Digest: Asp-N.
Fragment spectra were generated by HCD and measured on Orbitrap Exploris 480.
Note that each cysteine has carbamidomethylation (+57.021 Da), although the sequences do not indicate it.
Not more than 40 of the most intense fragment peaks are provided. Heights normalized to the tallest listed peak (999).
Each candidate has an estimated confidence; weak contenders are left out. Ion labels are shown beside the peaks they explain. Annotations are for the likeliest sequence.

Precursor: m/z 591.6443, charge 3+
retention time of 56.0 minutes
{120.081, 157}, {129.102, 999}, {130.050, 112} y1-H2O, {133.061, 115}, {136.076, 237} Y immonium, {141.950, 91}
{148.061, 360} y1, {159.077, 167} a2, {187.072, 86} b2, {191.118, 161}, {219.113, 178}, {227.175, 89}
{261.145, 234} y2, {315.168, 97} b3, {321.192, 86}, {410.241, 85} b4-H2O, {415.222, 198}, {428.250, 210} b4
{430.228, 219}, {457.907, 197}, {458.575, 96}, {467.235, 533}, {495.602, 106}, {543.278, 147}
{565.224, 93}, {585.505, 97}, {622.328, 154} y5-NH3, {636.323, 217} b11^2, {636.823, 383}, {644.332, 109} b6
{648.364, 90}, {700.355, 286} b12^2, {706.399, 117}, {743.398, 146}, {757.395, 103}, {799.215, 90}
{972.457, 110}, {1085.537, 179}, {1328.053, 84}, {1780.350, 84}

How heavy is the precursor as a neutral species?
Mass (neutral) 1771.911 Da, computed as (m/z − 1.00728) × 3.

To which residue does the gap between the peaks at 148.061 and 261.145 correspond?
It works out to 113.084, which fits leucine or isoleucine (L/I) (residue mass 113.084).

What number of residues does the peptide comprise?
15 residues in total.

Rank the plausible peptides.
1. DAKLSEYAKQHQILE [0.99]